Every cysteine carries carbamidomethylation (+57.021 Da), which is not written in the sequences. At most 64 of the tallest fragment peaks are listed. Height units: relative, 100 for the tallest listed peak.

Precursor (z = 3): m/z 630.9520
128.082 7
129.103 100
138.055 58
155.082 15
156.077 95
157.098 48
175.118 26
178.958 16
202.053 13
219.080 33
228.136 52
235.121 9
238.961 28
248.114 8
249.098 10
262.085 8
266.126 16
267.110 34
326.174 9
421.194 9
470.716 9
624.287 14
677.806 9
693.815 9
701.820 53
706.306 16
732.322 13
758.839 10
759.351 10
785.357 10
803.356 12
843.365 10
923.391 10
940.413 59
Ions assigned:
m/z 156.077: y1
m/z 421.194: y3
m/z 706.306: y7
m/z 843.365: y8
m/z 940.413: y9
m/z 470.716: y9++
m/z 701.820: y13++
m/z 758.839: y14++
m/z 157.098: b2
m/z 228.136: b3
m/z 266.126: y2-H2O
m/z 267.110: y2-NH3
m/z 923.391: y9-NH3
m/z 129.103: a2
m/z 219.080: int. AM[Oxidation]
m/z 235.121: int. HP
m/z 262.085: int. M[Oxidation]N
m/z 326.174: int. PVE
Proposed peptides:
1. GVAM[Oxidation]NPVEHPHGGGNHQH: 99%
Theoretical neutral mass: 1889.8340 Da
Precursor error: +0.1 ppm
Share of listed intensity explained: 69%
Bond coverage: 9 of 17
Stretches of unproven order: G1-V2, P6-H9, G12-N15, H16-Q17

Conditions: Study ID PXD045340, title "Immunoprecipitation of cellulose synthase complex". Source species: Arabidopsis thaliana. The sample was digested using trypsin. Mass spectrometer Q Exactive, fragmentation HCD.